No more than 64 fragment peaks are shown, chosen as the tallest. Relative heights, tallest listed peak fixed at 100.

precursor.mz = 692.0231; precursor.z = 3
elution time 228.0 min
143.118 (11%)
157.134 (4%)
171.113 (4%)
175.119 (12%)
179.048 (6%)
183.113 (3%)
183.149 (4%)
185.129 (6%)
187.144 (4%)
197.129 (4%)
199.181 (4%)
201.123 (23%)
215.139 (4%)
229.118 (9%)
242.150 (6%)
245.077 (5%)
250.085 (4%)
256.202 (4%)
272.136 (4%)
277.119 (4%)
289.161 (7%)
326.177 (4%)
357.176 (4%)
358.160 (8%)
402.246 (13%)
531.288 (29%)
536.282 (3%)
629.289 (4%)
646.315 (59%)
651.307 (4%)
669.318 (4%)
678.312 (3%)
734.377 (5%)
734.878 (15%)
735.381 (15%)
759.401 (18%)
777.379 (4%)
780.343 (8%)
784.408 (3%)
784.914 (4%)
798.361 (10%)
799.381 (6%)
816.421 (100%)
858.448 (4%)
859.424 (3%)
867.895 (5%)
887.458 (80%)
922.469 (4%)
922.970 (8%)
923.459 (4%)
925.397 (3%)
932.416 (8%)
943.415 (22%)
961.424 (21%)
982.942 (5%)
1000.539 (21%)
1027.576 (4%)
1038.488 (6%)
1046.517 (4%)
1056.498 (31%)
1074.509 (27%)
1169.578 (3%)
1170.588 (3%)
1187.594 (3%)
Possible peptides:
1. AGGTGPLDEYLIAGLDEINR	more likely than not, 70%
2. AGGTGPLDEYLIAGIDEINR	less likely, 25%
Leucine and isoleucine cannot be told apart here.
Neutral mass: 2073.047 Da
Peak annotations (top candidate):
816.421  y7
887.458  y8
646.315  y5
1056.498  b11-18
531.288  y4
1074.509  b11
201.123  internal-LD-28
943.415  b10-18
961.424  b10
1000.539  y9
759.401  y6
402.246  y3
175.119  y1
143.118  internal-GL-28
798.361  b9
229.118  internal-LD
358.160  internal-LDE
289.161  y2
185.129  internal-IA
242.150  internal-IAG
245.077  internal-DE
171.113  internal-GL
157.134  internal-IA-28
1046.517  a11
357.176  internal-EIN
272.136  y2-17
629.289  y5-17
669.318  b8
651.307  b8-18
1187.594  b12
1170.588  b12-18 13C
536.282  b7-18
1169.578  b12-18

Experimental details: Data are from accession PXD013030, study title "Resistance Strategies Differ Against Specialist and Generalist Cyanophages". Conditions of this sample: organism: Synechococcus; treatment: cyanophage infection. Proteolytic enzyme: trypsin. Tandem mass spectra were obtained on Q Exactive by means of HCD fragmentation.